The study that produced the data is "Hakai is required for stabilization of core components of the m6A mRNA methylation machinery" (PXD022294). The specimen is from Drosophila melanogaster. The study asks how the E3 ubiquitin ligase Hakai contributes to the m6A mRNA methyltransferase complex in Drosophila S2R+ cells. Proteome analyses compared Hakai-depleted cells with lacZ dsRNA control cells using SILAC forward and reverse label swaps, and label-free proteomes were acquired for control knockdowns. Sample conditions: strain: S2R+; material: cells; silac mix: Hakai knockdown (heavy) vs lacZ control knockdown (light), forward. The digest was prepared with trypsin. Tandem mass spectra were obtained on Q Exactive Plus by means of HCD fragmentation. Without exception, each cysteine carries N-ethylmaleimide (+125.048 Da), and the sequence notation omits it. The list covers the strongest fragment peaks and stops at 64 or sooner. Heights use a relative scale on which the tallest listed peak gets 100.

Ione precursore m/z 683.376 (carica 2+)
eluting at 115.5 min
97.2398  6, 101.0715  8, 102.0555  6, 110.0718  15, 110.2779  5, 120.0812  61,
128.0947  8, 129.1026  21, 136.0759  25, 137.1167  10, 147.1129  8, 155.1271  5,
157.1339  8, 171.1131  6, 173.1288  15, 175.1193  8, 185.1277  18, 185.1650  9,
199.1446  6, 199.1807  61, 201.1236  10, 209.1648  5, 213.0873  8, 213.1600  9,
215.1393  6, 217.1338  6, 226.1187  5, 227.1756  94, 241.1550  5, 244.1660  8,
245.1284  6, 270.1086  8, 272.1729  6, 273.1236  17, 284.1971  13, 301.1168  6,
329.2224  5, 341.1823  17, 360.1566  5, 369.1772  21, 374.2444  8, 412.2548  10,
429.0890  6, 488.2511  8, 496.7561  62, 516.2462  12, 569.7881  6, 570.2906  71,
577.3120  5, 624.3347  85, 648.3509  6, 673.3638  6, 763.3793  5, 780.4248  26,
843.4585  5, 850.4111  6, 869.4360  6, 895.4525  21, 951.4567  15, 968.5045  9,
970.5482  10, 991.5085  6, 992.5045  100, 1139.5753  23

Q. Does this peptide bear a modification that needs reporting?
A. Yes, the peptide carries a heavy SILAC label on R12.

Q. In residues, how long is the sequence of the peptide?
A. 12 residues.

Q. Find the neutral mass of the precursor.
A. 1364.737 Da; that is (m/z − 1.00728) times 2.

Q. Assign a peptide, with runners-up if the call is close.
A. LIFPDGVPDNLR(+10)
Assignment confidence: confident, 99%

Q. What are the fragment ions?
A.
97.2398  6 ?, 101.0715  8 ?, 102.0555  6 ?, 110.0718  15 ?, 110.2779  5 ?, 120.0812  61 immonium F,
128.0947  8 ?, 129.1026  21 ?, 136.0759  25 ?, 137.1167  10 ?, 147.1129  8 ?, 155.1271  5 ?,
157.1339  8 ?, 171.1131  6 ?, 173.1288  15 ?, 175.1193  8 ?, 185.1277  18 y1, 185.1650  9 ?,
199.1446  6 ?, 199.1807  61 a2, 201.1236  10 ?, 209.1648  5 b2-H2O, 213.0873  8 int(PD), 213.1600  9 ?,
215.1393  6 ?, 217.1338  6 int(FP-CO), 226.1187  5 ?, 227.1756  94 b2, 241.1550  5 ?, 244.1660  8 ?,
245.1284  6 int(FP), 270.1086  8 int(PDG), 272.1729  6 ?, 273.1236  17 ?, 284.1971  13 ?, 301.1168  6 ?,
329.2224  5 ?, 341.1823  17 ?, 360.1566  5 int(FPD), 369.1772  21 int(PDGV), 374.2444  8 b3, 412.2548  10 y3,
429.0890  6 ?, 488.2511  8 ?, 496.7561  62 y9++, 516.2462  12 ?, 569.7881  6 ?, 570.2906  71 y10++,
577.3120  5 ?, 624.3347  85 y5, 648.3509  6 ?, 673.3638  6 ?, 763.3793  5 ?, 780.4248  26 y7,
843.4585  5 ?, 850.4111  6 ?, 869.4360  6 ?, 895.4525  21 y8, 951.4567  15 ?, 968.5045  9 ?,
970.5482  10 ?, 991.5085  6 ?, 992.5045  100 y9, 1139.5753  23 y10

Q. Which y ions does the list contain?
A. y1, y3, y5, y7, y8, y9 and y10.

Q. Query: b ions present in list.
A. b2 and b3.

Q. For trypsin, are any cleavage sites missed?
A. Zero.